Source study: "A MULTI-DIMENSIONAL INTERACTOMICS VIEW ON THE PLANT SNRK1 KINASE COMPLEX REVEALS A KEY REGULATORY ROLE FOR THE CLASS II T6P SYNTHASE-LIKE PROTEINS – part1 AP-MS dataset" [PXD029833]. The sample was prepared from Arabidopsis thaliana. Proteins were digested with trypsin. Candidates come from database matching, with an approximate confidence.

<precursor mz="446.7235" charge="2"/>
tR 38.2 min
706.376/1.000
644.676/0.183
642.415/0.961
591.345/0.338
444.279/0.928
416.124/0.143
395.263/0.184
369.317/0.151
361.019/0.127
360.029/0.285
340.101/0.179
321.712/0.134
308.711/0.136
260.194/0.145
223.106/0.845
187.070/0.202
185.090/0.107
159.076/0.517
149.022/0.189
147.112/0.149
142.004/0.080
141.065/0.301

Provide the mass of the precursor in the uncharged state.
891.432 Da; that is (m/z − 1.00728) times 2.

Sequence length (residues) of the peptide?
The peptide has 8 residues.

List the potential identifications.
GEDFPSLK
Certainty: confident, 98%

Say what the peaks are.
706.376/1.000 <y6>
644.676/0.183 <?>
642.415/0.961 <?>
591.345/0.338 <y5>
444.279/0.928 <y4>
416.124/0.143 <?>
395.263/0.184 <?>
369.317/0.151 <?>
361.019/0.127 <?>
360.029/0.285 <?>
340.101/0.179 <?>
321.712/0.134 <?>
308.711/0.136 <?>
260.194/0.145 <y2>
223.106/0.845 <?>
187.070/0.202 <b2>
185.090/0.107 <int. PS>
159.076/0.517 <a2>
149.022/0.189 <?>
147.112/0.149 <y1>
142.004/0.080 <?>
141.065/0.301 <?>